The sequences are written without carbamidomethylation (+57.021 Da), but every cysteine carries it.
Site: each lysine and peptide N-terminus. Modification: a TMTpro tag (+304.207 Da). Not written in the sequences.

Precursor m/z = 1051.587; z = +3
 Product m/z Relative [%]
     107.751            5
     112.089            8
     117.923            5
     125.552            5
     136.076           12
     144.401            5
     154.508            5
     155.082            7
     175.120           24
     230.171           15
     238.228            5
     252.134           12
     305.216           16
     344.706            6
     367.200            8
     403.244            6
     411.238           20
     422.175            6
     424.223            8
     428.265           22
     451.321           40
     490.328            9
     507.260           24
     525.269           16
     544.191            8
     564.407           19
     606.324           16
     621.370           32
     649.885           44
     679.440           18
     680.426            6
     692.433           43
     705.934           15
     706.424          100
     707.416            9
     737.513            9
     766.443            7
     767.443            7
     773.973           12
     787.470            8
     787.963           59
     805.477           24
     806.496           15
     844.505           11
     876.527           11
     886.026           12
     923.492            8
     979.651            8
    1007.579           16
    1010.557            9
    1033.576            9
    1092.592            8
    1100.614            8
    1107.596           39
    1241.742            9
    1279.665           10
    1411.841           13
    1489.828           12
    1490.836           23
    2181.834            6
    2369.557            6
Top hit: KLEFDGLYITEQPSEDDIK
ID confidence: very strong
Formula: C124[13C]21H229N25[15N]6O45; Theoretical neutral mass: 3151.7110 Da; Cleavages seen: 12 of 18; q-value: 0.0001; Neutral mass: 3151.739 Da; Residues the ladder does not order: L2-E3, F4-D5, T10-Q12, P13-S14, E15-D16
Fragment matches:
ion	m/z
immonium Y	136.076
tag ion	305.216
y1	451.321
b3^2	490.328
int(PSEDD)	544.191
y2	564.407
b5^2	621.370
b6^2	649.885
y3	679.440
b7^2	706.424
b1	737.513
b8^2	787.963
b9^2	844.505
b10-18^2	886.026
y5	923.492
b3	979.651
y7	1107.596
b5	1241.742
b7	1411.841

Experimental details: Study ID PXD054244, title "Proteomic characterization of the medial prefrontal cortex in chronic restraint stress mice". Organism(s): Mus musculus. Experimental condition: material: medial prefrontal cortex. The proteins were cleaved with trypsin. Instrument used: Orbitrap Fusion Lumos.